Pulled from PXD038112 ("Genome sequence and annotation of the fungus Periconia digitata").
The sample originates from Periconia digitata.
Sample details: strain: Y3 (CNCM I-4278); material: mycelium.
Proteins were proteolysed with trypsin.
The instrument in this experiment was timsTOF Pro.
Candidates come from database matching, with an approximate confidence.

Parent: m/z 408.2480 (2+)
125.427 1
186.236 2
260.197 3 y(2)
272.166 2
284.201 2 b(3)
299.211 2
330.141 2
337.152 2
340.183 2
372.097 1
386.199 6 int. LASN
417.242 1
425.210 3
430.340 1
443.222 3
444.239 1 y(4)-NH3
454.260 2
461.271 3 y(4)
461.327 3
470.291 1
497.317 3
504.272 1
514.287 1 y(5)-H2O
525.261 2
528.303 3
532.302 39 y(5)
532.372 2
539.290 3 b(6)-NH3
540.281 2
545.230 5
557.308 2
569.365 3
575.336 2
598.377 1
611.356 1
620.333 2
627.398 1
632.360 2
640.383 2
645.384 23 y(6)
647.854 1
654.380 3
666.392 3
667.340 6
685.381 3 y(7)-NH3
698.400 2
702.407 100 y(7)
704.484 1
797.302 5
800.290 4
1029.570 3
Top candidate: LGLASNLK
Chance of being right: 99%
Mods: none
Calculated monoisotopic mass: 814.4913 Da
Error: -12.0 ppm
Intensity explained: 68%
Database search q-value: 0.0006
Protein match: Acyl-CoA desaturase (PDIGIT_LOCUS10246, A0A9W4UMW0)
Residues: 311-318
Protein's organism: Periconia digitata
Order not fixed by the main ion series: S5-N6, L7-K8